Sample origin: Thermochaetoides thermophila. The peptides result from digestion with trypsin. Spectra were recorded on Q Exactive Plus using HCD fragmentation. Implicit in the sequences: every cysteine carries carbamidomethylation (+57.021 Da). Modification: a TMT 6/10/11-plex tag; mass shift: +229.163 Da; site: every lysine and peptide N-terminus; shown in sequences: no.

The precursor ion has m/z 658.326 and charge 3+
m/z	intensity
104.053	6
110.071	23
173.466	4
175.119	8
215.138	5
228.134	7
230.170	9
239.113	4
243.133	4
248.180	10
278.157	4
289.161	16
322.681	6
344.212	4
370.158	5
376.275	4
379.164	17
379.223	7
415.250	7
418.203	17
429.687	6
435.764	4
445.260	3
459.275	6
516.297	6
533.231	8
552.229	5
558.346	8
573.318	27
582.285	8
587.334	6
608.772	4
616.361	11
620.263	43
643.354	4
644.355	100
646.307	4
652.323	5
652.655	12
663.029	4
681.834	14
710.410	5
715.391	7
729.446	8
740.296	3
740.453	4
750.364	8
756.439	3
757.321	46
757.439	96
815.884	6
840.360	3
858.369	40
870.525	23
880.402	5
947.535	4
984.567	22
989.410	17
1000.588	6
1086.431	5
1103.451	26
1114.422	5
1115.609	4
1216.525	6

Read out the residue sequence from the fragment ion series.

The precursor is at m/z 658.326, its charge is 3+, and its neutral mass is 1971.956 Da.

Starting from water plus a proton (19.018), the y series reads from the C-terminus:
y1 175.119: +156.101 = R
y2 289.161: +114.042 = N
y3 418.203: +129.042 = E
y4 533.231: +115.028 = D
y5 620.263: +87.032 = S
y6 757.321: +137.058 = H
y7 858.369: +101.048 = T
y8 989.410: +131.041 = M
y9 1103.451: +114.041 = N
y10 1216.525: +113.074 = L/I
Subtract the last y ion from the whole peptide (MH+): 756.44 = an unresolved gap

We read the b series from the N-terminus, starting from a proton (1.007):
b1 344.212: +343.205 = N with the terminal +229.16
b2 415.250: +71.038 = A
b3 516.297: +101.047 = T
b4 573.318: +57.021 = G
b5 644.355: +71.037 = A
b6 757.439: +113.084 = L/I
b7 870.525: +113.086 = L/I
b8 984.567: +114.042 = N
b9 1115.609: +131.042 = M

It matches NATGALLNMTHSDENR, which is 1971.964 Da by calculation. The mass differences alone cannot distinguish L from I.

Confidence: 99%
Peak annotations: imm. M (104.053) | imm. H (110.071) | y1 (175.119) | int LN (228.134) | intact tag (230.170) | int TH (239.113) | y2 (289.161) | b1 (344.212) | y6-H2O 2+ (370.158) | y6 2+ (379.164) | b2 (415.250) | y3 (418.203) | y7 2+ (429.687) | b3 (516.297) | y4 (533.231) | y9 2+ (552.229) | b4 (573.318) | y10 2+ (608.772) | a5 (616.361) | y5 (620.263) | b5 (644.355) | precursor-H2O 3+ (652.323) | precursor-NH3 3+ (652.655) | a6 (729.446) | y6-NH3 (740.296) | y6 (757.321) | b6 (757.439) | y7-H2O (840.360) | y7 (858.369) | b7 (870.525) | b8 (984.567) | y8 (989.410) | y9-NH3 (1086.431) | y9 (1103.451) | b9 (1115.609) | y10 (1216.525)